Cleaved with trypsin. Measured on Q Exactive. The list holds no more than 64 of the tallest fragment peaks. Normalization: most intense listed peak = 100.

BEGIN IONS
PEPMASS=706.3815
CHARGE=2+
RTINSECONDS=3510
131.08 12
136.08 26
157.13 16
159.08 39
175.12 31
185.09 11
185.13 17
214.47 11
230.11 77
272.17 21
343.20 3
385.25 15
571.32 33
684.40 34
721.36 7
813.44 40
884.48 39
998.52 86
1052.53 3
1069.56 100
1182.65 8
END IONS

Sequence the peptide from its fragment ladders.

The precursor appears at m/z 706.3815 with charge 2+; its neutral mass is 1410.748 Da.

y fragments, read from the C-terminus, starting with one water and one proton (19.018):
y1 175.12: +156.10 = R
y2 272.17: +97.05 = P
y3 385.25: +113.08 = L/I
y(n) 571.32: +186.07 = tentatively W, or A + D, or E + G, order unknown
y(n) 684.40: +113.08 = L/I
y(n) 813.44: +129.04 = E
y(n) 884.48: +71.04 = A
y(n) 998.52: +114.04 = N
y(n) 1069.56: +71.04 = A
y(n) 1182.65: +113.09 = L/I
Step from the final y ion to the whole peptide (MH+): 229.11 = tentatively Q + T, order unknown

The b ions, taken from the N-terminus, build up from a proton (1.007):
b2 159.08: +158.07 = tentatively A + S, or G + T, order unknown
b3 230.11: +71.03 = A
b4 343.20: +113.09 = L/I

These steps get as far as [gap 158.07]ALANAEL[gap 186.07]LPR, leaving the gaps open. L is written for L/I.

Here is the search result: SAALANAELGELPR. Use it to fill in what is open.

158.07: SA, 158.069 by calculation
186.07: GE, 186.064 by calculation
Peptide mass: 1410.747 Da (calculated).

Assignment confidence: firm
Fragment annotation:
a2	131.08
int. AL-CO	157.13
b2	159.08
y1	175.12
int. AL	185.13
b3	230.11
y2	272.17
b4	343.20
y3	385.25
y5	571.32
y6	684.40
y7	813.44
y8	884.48
y9	998.52
y10-NH3	1052.53
y10	1069.56
y11	1182.65